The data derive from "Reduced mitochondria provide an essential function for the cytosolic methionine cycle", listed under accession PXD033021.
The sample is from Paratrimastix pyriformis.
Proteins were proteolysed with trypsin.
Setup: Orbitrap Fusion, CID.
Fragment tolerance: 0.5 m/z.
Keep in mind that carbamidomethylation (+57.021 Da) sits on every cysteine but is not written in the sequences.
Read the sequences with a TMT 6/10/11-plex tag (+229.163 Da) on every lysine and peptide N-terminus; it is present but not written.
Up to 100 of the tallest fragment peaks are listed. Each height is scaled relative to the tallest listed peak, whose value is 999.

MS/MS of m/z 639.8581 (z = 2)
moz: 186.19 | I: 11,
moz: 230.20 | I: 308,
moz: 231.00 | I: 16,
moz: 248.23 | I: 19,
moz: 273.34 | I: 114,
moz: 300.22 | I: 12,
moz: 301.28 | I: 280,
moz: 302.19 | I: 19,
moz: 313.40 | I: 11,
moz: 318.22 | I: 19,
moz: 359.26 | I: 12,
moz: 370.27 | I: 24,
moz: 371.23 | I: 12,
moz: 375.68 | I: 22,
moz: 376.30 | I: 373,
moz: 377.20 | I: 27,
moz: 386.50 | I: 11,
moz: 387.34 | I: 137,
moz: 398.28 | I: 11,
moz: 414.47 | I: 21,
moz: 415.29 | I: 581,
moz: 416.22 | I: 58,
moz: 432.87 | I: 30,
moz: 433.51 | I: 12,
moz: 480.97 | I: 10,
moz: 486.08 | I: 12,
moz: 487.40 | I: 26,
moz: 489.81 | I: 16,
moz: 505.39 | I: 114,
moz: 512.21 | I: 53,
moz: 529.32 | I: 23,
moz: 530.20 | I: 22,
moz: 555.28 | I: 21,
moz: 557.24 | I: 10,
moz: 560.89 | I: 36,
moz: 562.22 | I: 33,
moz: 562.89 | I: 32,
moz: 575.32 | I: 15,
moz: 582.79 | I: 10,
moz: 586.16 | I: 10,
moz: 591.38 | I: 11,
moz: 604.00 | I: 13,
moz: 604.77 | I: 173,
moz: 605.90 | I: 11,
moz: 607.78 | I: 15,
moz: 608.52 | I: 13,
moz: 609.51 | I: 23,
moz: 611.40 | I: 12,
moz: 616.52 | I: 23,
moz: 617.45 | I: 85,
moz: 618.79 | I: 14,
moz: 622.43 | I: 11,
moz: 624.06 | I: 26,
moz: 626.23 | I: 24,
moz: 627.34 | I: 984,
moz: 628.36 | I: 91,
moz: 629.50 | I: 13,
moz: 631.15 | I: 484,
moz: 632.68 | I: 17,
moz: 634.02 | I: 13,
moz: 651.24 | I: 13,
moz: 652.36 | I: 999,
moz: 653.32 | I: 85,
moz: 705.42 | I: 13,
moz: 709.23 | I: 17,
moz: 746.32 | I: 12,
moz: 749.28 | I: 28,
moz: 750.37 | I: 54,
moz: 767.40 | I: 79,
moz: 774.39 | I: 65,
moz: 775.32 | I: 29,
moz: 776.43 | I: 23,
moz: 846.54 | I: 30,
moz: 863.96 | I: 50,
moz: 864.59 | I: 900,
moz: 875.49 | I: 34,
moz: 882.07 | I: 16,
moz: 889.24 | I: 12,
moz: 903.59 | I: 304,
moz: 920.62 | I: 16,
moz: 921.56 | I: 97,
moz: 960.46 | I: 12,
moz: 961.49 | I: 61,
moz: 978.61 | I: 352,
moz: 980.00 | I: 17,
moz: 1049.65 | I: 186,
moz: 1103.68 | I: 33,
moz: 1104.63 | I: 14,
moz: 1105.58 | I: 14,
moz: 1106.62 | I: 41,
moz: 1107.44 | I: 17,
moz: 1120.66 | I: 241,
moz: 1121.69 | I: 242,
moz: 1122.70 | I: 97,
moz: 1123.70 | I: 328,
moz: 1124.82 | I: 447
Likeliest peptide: ANPDFEK
Chance of being right: 99%
Formula: C52[13C]8H93N11[15N]2O17 | Monoisotopic mass: 1277.7021 Da | Precursor mass error: -0.4 ppm | Share of listed intensity explained: 66% | Protein match: FACT complex subunit (PAPYR_6501, A0ABQ8UM38) | Location: 384-390 | Protein's organism: Paratrimastix pyriformis
Annotated peaks:
  652.36 y3
  627.34 b4
  864.59 y5
  415.29 b2
  631.15 parent-H2O²⁺
  376.30 y1
  978.61 y6
  903.59 b6
  301.28 b1
  387.34 a2
  505.39 y2
  273.34 a1
  628.36 b4 M+1
  653.32 y3 M+1
  767.40 y4
  774.39 b5
  961.49 y6-NH3
  416.22 b2 M+1
  750.37 y4-NH3
  512.21 b3
  875.49 a6
  846.54 y5-H2O
  432.87 y5²⁺
  775.32 b5 M+1
  377.20 y1 M+1
  487.40 y2-H2O
  609.51 b4-H2O